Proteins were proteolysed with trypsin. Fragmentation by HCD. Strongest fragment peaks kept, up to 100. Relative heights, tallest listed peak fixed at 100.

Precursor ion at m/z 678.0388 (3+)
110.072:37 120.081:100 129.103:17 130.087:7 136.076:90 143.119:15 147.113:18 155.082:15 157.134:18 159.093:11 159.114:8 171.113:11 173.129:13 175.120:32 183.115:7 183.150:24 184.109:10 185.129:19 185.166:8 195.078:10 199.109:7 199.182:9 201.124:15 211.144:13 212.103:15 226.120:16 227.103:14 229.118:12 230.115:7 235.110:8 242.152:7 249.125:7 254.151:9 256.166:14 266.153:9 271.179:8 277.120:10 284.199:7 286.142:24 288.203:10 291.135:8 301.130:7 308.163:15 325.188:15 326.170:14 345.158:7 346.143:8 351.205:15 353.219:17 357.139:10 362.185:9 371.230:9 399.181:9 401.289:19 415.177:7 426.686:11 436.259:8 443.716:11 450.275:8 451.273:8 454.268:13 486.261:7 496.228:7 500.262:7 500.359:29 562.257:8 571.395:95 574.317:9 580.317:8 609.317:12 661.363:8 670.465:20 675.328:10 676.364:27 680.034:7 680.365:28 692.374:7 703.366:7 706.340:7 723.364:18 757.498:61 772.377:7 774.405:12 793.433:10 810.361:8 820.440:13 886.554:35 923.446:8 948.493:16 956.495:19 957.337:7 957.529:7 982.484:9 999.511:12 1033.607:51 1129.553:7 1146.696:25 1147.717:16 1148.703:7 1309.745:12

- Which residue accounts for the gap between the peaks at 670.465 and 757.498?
  A difference of 87.033 is observed; it matches serine (S), residue mass 87.032.

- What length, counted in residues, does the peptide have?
  Residue count: 17.

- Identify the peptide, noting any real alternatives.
  - NPIFNHYLFESVAVLIR: high, 99%

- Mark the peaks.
  110.07 [immonium H] | 120.08 [immonium F] | 136.08 [immonium Y] | 143.12 [int VA-CO] | 171.11 [int VA] | 175.12 [y1] | 183.15 [int PI-CO] | 184.11 [a2] | 195.08 [b2-NH3] | 211.14 [int PI] | 212.10 [b2] | 249.13 [int FE-CO] | 271.18 [y2-NH3] | 277.12 [int FE] | 284.20 [int AVL] | 288.20 [y2] | 301.13 [int HY] | 308.16 [b3-NH3] | 325.19 [b3] | 362.19 [b6^2+] | 399.18 [int FNH] | 401.29 [y3] | 415.18 [int NHY] | 443.72 [b7^2+] | 500.26 [b8^2+] | 500.36 [y4] | 571.40 [y5] | 609.32 [int PIFNH] | 670.47 [y6] | 706.34 [b6-NH3] | 723.36 [b6] | 757.50 [y7] | 772.38 [int PIFNHY] | 982.48 [b8-NH3] | 999.51 [b8] | 1033.61 [y9] | 1129.55 [b9-NH3] | 1146.70 [y10]